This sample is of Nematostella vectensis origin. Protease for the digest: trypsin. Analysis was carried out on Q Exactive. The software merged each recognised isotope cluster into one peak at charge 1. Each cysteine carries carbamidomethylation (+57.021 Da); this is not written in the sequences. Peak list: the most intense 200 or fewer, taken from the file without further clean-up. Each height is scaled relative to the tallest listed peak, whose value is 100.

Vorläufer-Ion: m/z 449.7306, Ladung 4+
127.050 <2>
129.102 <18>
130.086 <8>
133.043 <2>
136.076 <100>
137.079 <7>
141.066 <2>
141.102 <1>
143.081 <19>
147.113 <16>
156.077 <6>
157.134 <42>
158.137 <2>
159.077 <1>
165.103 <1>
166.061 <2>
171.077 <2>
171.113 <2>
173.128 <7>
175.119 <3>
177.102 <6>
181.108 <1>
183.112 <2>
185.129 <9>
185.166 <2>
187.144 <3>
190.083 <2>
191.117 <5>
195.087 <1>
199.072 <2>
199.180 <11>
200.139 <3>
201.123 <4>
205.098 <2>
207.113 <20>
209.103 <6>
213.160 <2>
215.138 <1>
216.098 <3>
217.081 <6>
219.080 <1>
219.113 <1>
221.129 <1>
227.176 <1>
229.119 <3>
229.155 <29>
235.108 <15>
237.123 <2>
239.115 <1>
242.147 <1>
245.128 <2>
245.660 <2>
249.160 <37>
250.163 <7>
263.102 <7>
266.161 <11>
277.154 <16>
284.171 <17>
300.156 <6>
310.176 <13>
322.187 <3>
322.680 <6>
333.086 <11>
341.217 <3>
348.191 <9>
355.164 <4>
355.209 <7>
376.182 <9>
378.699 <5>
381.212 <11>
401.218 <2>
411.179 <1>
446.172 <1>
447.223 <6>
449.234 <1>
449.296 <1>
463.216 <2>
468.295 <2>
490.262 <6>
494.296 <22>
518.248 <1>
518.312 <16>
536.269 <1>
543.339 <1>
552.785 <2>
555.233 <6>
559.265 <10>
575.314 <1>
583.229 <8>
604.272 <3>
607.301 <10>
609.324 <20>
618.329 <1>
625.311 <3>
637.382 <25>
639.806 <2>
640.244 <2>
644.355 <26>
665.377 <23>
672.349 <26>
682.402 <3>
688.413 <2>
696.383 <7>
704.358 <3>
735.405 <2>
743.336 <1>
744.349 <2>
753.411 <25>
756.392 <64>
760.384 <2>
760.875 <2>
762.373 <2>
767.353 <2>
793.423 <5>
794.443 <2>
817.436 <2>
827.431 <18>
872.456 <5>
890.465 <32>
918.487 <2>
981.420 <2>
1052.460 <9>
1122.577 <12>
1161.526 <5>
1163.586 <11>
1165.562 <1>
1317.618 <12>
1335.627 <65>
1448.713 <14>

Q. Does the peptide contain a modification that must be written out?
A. No.

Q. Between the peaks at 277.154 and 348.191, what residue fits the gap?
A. The match is alanine (A): gap 71.037, residue mass 71.037.

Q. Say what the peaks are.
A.
129.10: y1-H2O
130.09: y1-NH3
133.04: C(cam) immonium
136.08: Y immonium
137.08: Y immonium 13C
147.11: y1
242.15: internal-AIG
249.16: a2
250.16: a2 13C
266.16: y2-H2O
277.15: b2
284.17: y2
322.19: internal-LAH
333.09: internal-GDC
348.19: b3
355.21: y3
411.18: internal-CIH
446.17: internal-IGDC
468.30: y4
639.81: y11++
696.38: y6
753.41: y7
760.38: y14++
890.47: y8
1163.59: y10
1317.62: y12-H2O
1335.63: y12
1448.71: y13

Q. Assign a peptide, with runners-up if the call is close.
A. IYAIGDCIHGPMLAHK
Reliability: 99%

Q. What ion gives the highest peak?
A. The peak at m/z 136.076 belongs to Y immonium, i.e. the immonium ion of tyrosine.

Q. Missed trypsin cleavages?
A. The peptide contains none.

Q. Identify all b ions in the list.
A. b2 and b3.